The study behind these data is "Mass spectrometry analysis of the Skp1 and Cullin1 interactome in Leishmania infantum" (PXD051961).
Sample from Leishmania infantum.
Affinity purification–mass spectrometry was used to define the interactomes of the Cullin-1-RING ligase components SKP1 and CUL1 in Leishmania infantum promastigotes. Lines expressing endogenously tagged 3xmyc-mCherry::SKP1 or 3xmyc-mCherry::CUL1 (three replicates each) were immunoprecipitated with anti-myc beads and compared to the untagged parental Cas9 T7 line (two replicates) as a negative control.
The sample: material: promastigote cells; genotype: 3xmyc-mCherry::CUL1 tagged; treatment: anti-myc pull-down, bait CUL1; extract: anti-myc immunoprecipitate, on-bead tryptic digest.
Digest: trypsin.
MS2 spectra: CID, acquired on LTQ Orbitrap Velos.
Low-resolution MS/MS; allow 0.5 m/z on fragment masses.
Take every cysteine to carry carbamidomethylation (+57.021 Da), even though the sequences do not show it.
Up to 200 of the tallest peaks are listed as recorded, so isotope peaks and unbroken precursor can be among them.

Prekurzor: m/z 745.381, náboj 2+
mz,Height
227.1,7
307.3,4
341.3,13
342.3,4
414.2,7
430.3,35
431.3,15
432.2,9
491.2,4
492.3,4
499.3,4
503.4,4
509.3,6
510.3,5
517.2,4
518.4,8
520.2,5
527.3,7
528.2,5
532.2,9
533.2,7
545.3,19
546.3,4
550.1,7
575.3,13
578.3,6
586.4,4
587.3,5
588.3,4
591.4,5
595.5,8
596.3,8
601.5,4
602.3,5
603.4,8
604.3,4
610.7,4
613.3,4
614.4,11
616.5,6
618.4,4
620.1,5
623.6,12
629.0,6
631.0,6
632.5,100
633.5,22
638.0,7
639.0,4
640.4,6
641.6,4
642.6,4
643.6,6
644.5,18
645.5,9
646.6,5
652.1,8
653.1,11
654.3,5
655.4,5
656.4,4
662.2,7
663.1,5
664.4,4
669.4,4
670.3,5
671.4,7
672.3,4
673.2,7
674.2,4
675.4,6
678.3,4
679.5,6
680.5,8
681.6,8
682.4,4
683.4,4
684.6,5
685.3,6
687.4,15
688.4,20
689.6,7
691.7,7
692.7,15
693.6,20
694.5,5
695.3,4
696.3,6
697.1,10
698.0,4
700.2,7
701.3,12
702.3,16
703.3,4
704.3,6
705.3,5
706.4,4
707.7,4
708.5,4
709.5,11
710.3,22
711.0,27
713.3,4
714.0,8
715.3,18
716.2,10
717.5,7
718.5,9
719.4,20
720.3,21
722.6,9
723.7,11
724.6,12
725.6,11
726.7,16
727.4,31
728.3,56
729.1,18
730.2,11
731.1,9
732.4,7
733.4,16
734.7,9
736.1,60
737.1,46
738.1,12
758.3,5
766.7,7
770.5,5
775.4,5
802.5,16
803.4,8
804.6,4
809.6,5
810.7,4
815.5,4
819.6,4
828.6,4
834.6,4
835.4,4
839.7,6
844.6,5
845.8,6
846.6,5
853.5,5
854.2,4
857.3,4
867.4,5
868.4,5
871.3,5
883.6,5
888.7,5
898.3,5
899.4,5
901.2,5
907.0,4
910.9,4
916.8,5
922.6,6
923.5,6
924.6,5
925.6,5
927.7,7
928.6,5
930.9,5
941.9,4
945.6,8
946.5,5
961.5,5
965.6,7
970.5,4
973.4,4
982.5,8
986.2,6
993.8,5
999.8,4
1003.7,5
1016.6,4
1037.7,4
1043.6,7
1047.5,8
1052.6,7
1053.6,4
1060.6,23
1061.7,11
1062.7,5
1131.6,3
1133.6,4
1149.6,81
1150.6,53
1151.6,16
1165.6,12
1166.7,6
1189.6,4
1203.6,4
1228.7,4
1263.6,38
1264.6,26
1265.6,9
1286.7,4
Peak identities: 430.3: y4 | 545.3: y5 | 644.5: y6 | 715.3: y7 | 802.5: y8 | 965.6: y9 | 1052.6: y10 | 1149.6: y11 | 575.3: y11++ | 1263.6: y12 | 632.5: y12++ | 227.1: b2 | 341.3: b3 | 688.4: b6 | 775.4: b7 | 945.6: b9 | 1060.6: b10 | 1286.7: b12 | 671.4: b6-NH3 | 736.1: precursor-H2O++ | 546.3: y5 13C | 645.5: y6 13C | 672.3: b6-NH3 13C | 689.6: b6 13C | 716.2: y7 13C | 803.4: y8 13C | 946.5: b9 13C | 1053.6: y10 13C | 1061.7: b10 13C | 1150.6: y11 13C | 1264.6: y12 13C
Rank 1: LINPSYSAVDPEGK
Confidence: 99%
Other contenders: none found
Mods: none
Bond coverage: 10 of 13
Protein match: Pescadillo homolog (LINJ_04_0810, A4HS78)
Species: Leishmania infantum
Precursor neutral mass: 1488.747 Da
Order not shown by the fragments: P11-E12, G13-K14